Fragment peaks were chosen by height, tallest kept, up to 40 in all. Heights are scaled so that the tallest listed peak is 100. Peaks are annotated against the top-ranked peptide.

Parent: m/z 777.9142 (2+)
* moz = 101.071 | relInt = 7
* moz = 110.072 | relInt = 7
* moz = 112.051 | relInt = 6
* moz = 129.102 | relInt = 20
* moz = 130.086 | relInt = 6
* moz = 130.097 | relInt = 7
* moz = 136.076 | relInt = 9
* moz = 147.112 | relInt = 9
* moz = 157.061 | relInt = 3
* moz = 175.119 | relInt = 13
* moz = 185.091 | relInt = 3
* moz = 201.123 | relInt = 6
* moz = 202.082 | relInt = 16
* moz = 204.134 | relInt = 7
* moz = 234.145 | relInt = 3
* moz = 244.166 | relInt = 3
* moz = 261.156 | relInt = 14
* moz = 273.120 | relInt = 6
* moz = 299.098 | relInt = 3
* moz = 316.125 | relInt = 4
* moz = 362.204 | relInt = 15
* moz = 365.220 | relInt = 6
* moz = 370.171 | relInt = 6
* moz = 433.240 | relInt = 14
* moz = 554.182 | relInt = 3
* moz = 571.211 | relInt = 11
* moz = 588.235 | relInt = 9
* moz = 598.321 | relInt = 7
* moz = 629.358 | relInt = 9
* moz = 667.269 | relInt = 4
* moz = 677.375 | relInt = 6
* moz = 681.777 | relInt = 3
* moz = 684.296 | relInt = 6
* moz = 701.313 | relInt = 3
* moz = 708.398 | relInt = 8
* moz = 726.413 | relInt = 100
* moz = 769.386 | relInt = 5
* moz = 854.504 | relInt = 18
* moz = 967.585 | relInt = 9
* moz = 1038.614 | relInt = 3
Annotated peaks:
* 147.112 = y1 +K
* 204.134 = y2 +G
* 261.156 = y3 +G
* 362.204 = y4 +T
* 433.240 = y5 +A
* 629.358 = y7 +PV
* 726.413 = y8 +P
* 854.504 = y9 +K
* 967.585 = y10 +L
* 1038.614 = y11 +A
* 677.375 = y14 2+ +NSN
* 202.082 = b2 +NS
* 316.125 = b3 +N
* 588.235 = b6 +SNA
* 701.313 = b7 +L
* 129.102 = y1-H2O
* 130.086 = y1-NH3
* 708.398 = y8-H2O
* 299.098 = b3-NH3
* 571.211 = b6-NH3
* 684.296 = b7-NH3
* 273.120 = int. SNA
* 365.220 = int. PPVA
What it could be: {"NSNSNALKPPVATGGK": 0.99}
Theoretical neutral mass: 1553.8162 Da
Precursor mass error: -1.5 ppm
Backbone bonds with an ion: 12 of 15
Measured neutral mass: 1553.814 Da

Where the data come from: The biological material was derived from Drosophila melanogaster. Proteolysis: trypsin. Acquired on Q Exactive with HCD.